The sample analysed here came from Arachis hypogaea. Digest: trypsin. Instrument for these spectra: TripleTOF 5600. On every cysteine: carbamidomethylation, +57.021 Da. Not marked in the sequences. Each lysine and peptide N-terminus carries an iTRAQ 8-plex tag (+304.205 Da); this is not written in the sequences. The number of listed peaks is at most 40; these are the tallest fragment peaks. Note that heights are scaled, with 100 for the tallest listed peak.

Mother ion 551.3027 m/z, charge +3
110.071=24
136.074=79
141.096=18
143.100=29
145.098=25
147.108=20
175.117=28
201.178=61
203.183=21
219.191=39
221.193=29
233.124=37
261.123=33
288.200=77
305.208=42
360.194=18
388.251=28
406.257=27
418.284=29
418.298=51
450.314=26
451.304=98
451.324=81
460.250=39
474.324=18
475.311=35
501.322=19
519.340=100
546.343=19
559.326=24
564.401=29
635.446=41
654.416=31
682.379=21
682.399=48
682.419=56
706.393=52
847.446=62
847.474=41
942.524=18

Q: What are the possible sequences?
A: IGAADDVFVGDIR
Assignment confidence: high

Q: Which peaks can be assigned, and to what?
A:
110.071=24 [none]
136.074=79 [none]
141.096=18 [none]
143.100=29 [none]
145.098=25 [none]
147.108=20 [none]
175.117=28 [y1]
201.178=61 [none]
203.183=21 [none]
219.191=39 [none]
221.193=29 [none]
233.124=37 [none]
261.123=33 [none]
288.200=77 [y2]
305.208=42 [none]
360.194=18 [none]
388.251=28 [none]
406.257=27 [none]
418.284=29 [none]
418.298=51 [b1]
450.314=26 [none]
451.304=98 [none]
451.324=81 [none]
460.250=39 [y4]
474.324=18 [none]
475.311=35 [b2]
501.322=19 [none]
519.340=100 [none]
546.343=19 [none]
559.326=24 [y5]
564.401=29 [none]
635.446=41 [none]
654.416=31 [none]
682.379=21 [none]
682.399=48 [none]
682.419=56 [none]
706.393=52 [y6]
847.446=62 [b6]
847.474=41 [none]
942.524=18 [none]

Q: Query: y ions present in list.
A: y1, y2, y4, y5 and y6.

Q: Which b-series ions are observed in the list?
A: b1, b2 and b6.